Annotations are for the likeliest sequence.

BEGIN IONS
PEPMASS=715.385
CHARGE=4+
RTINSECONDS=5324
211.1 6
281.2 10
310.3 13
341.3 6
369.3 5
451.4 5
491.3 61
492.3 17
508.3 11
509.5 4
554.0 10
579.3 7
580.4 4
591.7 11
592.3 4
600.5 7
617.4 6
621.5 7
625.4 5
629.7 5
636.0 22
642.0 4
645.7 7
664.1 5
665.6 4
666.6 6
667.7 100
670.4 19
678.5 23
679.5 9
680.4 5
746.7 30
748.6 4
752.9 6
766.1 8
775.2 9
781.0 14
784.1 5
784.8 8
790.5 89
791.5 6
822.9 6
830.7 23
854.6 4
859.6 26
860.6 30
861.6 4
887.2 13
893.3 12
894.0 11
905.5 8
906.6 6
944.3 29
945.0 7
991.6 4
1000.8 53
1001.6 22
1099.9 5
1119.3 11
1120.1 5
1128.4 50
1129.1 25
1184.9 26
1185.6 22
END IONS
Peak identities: 281.2 is y2+ +VY, 491.3 is y4+ +PI, 859.6 is y8+, 854.6 is b5+, 636.0 is b9++, 766.1 is b11++ +IM[Oxidation], 830.7 is b12++ +E, 887.2 is b13++ +L, 944.3 is b14++ +N, 1000.8 is b15++ +L, 1099.9 is b17++ +PT, 1128.4 is b18++ +G, 1184.9 is b19++ +I, 991.6 is b15-H2O++, 1119.3 is b18-H2O++, 492.3 is y4+ iso1
Peptide call: [iTRAQ8plex]-HLEGLSEEAIM[Oxidation]ELNLPTGIPIVY [secure, 98%]
Modified residues: an iTRAQ 8-plex tag on the N-terminus and oxidation on M11; Explained intensity: 37%; Cleavages seen: 11 of 22; Neutral mass: 2857.511 Da; Termini: one end was not made by the enzyme; Order not shown by the fragments: H1-L5, S6-A9, I10-M11, P16-T17, P20-I21, V22-Y23

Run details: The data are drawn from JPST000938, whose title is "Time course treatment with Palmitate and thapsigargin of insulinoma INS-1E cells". The biological source of the sample is Rattus rattus. Sample conditions: material: INS-1E insulinoma cells; strain: INS-1E. The proteins underwent trypsin digestion. Mass spectrometer: LTQ Orbitrap Velos. Fragmentation method: CID. MS2 resolution: low (0.5 m/z tolerance).